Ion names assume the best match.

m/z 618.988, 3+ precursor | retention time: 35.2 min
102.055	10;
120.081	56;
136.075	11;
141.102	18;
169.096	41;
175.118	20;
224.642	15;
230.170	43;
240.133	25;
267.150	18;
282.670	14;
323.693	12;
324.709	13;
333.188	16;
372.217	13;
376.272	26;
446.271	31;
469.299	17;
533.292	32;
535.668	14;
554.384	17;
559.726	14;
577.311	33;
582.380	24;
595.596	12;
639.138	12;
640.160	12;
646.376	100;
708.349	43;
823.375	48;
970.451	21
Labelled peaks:
ion	m/z
y_1 +R	175.118
y_3 +TG	333.188
y_4 +L	446.271
y_5 +M	577.311
y_6 +M	708.349
y_7 +D	823.375
y_8 +F	970.451
b_3 +(tmt)-M(ox)VG	533.292
b_4 +L	646.376
b_3-CH4SO	469.299
b_4-CH4SO	582.380
PA-CO internal	141.102
PA internal	169.096
PAA internal	240.133
immonium F	120.081
tag ion	230.170
Sequence: (tmt)-M(ox)VGLPAAFDMMLTGR (99%)
Mods: a TMT 6/10/11-plex tag on the N-terminus and oxidation on M1
Molecular formula: C78[13C]4H136N19[15N]O22S3
Theoretical neutral mass: 1853.9405 Da
Matched intensity: 73%
Backbone bonds with an ion: 9 of 14
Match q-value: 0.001
Residues the ladder does not order: M1-G3, P5-A7, T13-G14

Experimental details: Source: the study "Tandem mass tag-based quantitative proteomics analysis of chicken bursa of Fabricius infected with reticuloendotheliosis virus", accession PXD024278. In terms of species, the sample is from Gallus gallus. Conditions of this sample: strain: specific-pathogen-free chicken; material: bursa of Fabricius; fraction: 8. Cleavage enzyme: trypsin. Recorded with HCD fragmentation (instrument: Q Exactive Plus).